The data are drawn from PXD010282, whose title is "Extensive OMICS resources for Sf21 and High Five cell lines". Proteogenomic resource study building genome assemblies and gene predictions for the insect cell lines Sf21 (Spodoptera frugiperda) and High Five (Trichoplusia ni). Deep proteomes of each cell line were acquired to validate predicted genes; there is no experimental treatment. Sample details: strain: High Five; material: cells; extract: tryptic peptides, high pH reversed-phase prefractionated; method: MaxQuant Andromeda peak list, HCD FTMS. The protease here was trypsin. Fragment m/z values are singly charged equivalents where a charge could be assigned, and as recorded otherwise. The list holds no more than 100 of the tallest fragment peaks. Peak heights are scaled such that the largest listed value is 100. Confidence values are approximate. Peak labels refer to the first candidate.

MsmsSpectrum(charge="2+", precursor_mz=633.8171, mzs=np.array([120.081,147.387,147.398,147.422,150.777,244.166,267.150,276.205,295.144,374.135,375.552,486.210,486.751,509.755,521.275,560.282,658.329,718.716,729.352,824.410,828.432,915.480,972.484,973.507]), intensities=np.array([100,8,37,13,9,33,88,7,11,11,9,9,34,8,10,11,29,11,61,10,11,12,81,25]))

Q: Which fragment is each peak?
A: 120.081: imm. F, 244.166: y2+, 267.150: a2+, 295.144: b2+, 486.210: internal AHNY, 486.751: y9++, 521.275: y4+, 560.282: y10++, 658.329: y5+, 828.432: y7+, 915.480: y8+, 972.484: y9+

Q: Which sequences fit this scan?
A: FFGSVAHNYPK, 99%